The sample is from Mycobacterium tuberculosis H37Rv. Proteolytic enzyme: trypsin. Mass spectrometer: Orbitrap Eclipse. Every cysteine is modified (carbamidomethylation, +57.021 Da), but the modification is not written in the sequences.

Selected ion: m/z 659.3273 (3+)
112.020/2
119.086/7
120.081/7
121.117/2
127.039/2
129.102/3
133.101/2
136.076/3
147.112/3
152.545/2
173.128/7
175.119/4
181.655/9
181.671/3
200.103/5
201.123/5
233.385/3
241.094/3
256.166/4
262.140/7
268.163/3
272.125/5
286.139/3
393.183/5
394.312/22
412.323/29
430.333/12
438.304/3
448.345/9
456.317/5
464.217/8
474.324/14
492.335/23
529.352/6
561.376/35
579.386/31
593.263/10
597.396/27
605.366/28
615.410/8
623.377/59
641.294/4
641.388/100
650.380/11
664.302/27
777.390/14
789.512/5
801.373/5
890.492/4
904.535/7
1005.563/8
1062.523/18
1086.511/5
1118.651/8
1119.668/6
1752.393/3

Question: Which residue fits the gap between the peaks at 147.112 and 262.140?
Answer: The gap amounts to 115.028; the matching residue is aspartate (D) at residue mass 115.027.

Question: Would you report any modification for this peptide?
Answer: No, there is none to report.

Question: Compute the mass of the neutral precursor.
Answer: 1974.960 Da, found by subtracting 1.00728 from the m/z and multiplying the difference by 3.

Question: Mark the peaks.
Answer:
y1-H2O 129.102
y1 147.112
b3 256.166
y2 262.140
y3 393.183
y4 464.217
y5 593.263
y6 664.302
y7 777.390
b9 801.373
y10 1062.523
b12 1086.511

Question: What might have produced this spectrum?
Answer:
  AAISAGDQSIGDLIAEAMDK (0.99)

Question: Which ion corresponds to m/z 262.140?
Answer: m/z 262.140 is due to y2, that is, the last 2 residues (DK), charge 1+.

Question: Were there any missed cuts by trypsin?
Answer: None were missed.

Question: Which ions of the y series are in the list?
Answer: y1, y2, y3, y4, y5, y6, y7 and y10.

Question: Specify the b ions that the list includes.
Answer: b3, b9 and b12.